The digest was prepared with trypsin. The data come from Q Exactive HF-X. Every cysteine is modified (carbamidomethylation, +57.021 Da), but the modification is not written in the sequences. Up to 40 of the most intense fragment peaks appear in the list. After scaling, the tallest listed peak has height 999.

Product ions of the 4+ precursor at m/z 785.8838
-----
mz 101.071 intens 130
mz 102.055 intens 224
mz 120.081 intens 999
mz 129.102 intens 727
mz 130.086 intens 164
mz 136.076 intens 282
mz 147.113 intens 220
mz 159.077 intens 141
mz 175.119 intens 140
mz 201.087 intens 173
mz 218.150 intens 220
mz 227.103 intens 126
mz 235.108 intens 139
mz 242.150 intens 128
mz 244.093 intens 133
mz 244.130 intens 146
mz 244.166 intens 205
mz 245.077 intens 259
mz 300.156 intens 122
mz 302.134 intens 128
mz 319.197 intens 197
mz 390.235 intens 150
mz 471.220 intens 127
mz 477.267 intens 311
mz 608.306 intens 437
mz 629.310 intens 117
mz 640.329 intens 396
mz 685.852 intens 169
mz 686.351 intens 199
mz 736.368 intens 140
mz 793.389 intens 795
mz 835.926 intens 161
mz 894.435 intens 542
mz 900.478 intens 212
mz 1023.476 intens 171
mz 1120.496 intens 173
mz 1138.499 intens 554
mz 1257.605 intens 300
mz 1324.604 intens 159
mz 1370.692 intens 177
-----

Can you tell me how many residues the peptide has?
29 residues in total.

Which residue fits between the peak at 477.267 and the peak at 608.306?
Gap of 131.039 observed, consistent with residue mass 131.040 for methionine (M).

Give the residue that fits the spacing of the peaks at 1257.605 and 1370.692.
The difference is 113.087, which corresponds to leucine or isoleucine (L/I), residue mass 113.084.

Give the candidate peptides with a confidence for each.
KDPEGLFLQDNIVAEFSVDETGQMSATAK [confident, 99%]

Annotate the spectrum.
{"imm. Q": 101.071, "imm. E": 102.055, "imm. F": 120.081, "y1-H2O": 129.102, "y1-NH3": 130.086, "y1": 147.113, "TG internal": 159.077, "AE internal": 201.087, "y2": 218.150, "b2-NH3": 227.103, "FS internal": 235.108, "LQ internal": 242.150, "QD internal": 244.093, "b2": 244.130, "DE internal": 245.077, "EGL internal": 300.156, "SVD internal": 302.134, "y3": 319.197, "y4": 390.235, "LQDN internal": 471.220, "y5": 477.267, "y6": 608.306, "b11++": 629.310, "b6": 640.329, "b12++": 685.852, "b12++ isotope": 686.351, "y7": 736.368, "y8": 793.389, "y9": 894.435, "b8": 900.478, "y10": 1023.476, "y11-H2O": 1120.496, "y11": 1138.499, "b11": 1257.605, "y13": 1324.604, "b12": 1370.692}